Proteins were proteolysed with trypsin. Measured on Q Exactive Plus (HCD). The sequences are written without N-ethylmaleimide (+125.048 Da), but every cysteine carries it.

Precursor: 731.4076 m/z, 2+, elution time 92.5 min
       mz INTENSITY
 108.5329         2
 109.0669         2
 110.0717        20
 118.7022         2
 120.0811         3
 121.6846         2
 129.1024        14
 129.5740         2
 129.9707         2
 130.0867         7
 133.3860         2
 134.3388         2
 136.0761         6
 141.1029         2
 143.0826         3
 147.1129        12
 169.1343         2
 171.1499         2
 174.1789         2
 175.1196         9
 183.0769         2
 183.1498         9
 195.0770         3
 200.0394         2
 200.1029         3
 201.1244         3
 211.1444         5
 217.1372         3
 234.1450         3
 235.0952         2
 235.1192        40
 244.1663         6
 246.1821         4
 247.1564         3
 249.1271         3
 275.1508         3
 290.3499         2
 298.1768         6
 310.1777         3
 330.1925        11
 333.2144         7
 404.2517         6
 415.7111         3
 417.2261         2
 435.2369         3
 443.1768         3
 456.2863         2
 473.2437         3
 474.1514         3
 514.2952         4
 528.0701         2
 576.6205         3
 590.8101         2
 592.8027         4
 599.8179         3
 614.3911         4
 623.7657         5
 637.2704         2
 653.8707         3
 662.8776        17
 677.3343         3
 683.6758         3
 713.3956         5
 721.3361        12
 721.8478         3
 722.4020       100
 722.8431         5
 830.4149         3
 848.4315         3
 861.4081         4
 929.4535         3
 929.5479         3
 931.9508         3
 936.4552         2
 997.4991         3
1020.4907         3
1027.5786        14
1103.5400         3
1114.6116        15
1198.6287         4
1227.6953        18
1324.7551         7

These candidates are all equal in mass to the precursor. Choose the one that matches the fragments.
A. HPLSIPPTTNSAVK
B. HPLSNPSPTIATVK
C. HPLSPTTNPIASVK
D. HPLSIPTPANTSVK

C, that is, HPLSPTTNPIASVK. Matched b and y ions by option: 11 for A, 12 for B, 15 for C and 11 for D.

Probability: 0.99
Identified fragments:
110.0717: immonium H
129.1024: y1-H2O
130.0867: y1-NH3
147.1129: y1
183.1498: PL-CO internal
201.1244: LS internal
211.1444: PL internal
235.1192: b2
246.1821: y2
298.1768: PLS internal
330.1925: b3-H2O
333.2144: y3
404.2517: y4
415.7111: b8-H2O^2
417.2261: b4-H2O
435.2369: b4
473.2437: b9^2
514.2952: y10^2
599.8179: b12-H2O^2
614.3911: y6
653.8707: y13-H2O^2
662.8776: y13^2
722.4020: precursor-H2O^2
830.4149: b8-H2O
848.4315: b8
1027.5786: y10
1114.6116: y11
1198.6287: b12-H2O
1227.6953: y12
1324.7551: y13